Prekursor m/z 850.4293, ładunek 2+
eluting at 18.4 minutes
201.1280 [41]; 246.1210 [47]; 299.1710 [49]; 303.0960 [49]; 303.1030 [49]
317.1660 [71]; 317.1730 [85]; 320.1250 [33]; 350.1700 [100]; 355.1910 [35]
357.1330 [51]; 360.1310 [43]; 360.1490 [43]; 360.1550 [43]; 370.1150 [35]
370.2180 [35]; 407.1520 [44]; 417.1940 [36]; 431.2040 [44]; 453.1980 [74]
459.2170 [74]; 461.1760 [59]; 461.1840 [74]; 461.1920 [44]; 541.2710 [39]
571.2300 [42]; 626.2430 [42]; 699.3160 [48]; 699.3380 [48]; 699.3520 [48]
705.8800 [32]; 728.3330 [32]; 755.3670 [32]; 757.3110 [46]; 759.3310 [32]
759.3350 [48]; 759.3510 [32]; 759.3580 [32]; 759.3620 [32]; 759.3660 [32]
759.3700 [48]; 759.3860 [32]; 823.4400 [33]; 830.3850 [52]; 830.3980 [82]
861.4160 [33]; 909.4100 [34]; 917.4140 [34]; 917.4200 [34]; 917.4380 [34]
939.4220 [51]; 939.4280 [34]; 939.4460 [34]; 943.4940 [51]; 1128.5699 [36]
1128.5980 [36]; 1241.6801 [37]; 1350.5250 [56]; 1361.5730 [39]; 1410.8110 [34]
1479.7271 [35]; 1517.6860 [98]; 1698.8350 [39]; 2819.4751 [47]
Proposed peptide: TEEVINAIAPEKDVDG
Estimated probability: 90%
Chemical formula: C72H118N18O29; Precursor error: +7.5 ppm; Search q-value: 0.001; Source protein: C-1-tetrahydrofolate synthase, cytoplasmic (MTHFD1, P11586); Residues: 111-126; Precursor neutral mass: 1698.844 Da; Stretches of unproven order: T1-E3, N6-A7, P10-D13, D15-G16
Peaks accounted for: 459.2170: b4, 830.3850: y8, 943.4940: y9, 360.1490: b3, 1241.6801: y12, 1128.5699: y11, 759.3510: y7, 755.3670: b14^2, 705.8800: b13^2

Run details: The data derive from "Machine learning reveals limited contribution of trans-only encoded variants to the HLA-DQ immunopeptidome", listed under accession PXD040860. Material from Homo sapiens was analysed. Recorded for this sample: run type: fraction series; strain: IHW09093; material: HLA-homozygous B lymphoblastoid cells; medium: RPMI with 15% fetal bovine serum and sodium pyruvate; extract: HLA-DQ-bound peptides (SPVL3 antibody affinity eluate); fraction: RP-HPLC fraction 20. Prep note: protease digestion skipped. Spectrometer: TripleTOF 5600.